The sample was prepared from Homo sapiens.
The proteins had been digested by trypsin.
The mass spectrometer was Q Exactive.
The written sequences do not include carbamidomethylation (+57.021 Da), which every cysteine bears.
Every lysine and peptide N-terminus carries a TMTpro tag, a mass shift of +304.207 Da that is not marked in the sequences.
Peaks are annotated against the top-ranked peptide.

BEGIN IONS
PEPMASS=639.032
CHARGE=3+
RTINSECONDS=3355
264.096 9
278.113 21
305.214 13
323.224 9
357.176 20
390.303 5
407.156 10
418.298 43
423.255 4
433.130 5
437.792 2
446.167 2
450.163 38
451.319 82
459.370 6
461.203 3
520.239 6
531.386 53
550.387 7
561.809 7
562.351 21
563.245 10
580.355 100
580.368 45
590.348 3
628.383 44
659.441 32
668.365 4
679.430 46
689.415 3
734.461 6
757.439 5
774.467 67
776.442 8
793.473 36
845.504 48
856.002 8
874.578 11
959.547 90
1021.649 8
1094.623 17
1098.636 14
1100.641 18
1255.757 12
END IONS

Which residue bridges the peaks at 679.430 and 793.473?
Spacing 114.043 -> asparagine (N), residue mass 114.043.

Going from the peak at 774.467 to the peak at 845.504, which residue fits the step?
The distance between the peaks is 71.037, which fits the residue mass of alanine (A), 71.037.

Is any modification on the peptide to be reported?
No reportable modification.

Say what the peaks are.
{"451.319": "y1", "679.430": "y3", "793.473": "y4", "418.298": "b1", "531.386": "b2", "659.441": "b3", "774.467": "b4", "845.504": "b5", "959.547": "b6", "562.351": "y2-H2O", "776.442": "y4-NH3", "757.439": "b4-NH3", "390.303": "a1", "278.113": "NY internal", "357.176": "LQD internal", "305.214": "tag ion"}

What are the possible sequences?
LLQDANYNVEK (confidence 99%)

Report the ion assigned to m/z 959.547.
The identity of the m/z 959.547 peak is b6: the first 6 residues (LLQDAN), charge 1+.

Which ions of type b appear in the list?
b1, b2, b3, b4, b5 and b6.

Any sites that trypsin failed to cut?
No.

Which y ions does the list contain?
y1, y3 and y4.